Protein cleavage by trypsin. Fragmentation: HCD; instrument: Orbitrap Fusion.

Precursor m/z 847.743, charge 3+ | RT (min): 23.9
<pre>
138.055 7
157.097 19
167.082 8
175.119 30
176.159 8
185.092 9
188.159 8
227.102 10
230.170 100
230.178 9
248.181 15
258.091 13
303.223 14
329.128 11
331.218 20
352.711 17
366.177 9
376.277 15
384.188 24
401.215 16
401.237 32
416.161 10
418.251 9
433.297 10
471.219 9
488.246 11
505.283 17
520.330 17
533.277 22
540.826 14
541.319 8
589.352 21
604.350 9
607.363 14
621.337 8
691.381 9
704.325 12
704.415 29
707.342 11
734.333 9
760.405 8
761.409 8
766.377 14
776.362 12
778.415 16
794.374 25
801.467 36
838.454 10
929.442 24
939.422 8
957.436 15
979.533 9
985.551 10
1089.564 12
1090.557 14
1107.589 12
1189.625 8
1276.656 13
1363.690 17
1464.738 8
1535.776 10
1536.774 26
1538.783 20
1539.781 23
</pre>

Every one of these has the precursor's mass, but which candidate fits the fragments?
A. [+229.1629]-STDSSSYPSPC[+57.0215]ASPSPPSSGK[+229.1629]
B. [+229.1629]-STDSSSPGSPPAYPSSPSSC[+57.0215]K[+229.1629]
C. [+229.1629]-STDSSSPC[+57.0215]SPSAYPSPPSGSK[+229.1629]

Choice A ([+229.1629]-STDSSSYPSPC[+57.0215]ASPSPPSSGK[+229.1629]). Looking at matched b and y ions, we get 14 for A, 5 for B and 12 for C.

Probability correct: 99%
Peak annotations: intact tag 230.17, internal PC[+57.0215]A 329.13, y(5)(2+) 352.71, y(1) 376.28, y(6)(2+) 401.24, internal SPC[+57.0215]A 416.16, b(2) 418.25, y(2) 433.30, a(3) 505.28, y(3) 520.33, b(3) 533.28, y(4)-H2O 589.35, y(4) 607.36, y(5) 704.42, b(5) 707.34, a(6) 766.38, b(6)-H2O 776.36, b(6) 794.37, y(6) 801.47, a(7) 929.44, b(7)-H2O 939.42, b(7) 957.44, y(8) 985.55
Apparently also in the isolation window: [+229.1629]-TSSVSSISQVSPER (2+), giving y(1) 175.12, y(3) 401.22, y(4) 488.25, b(4) 604.35, b(5) 691.38, b(6) 778.42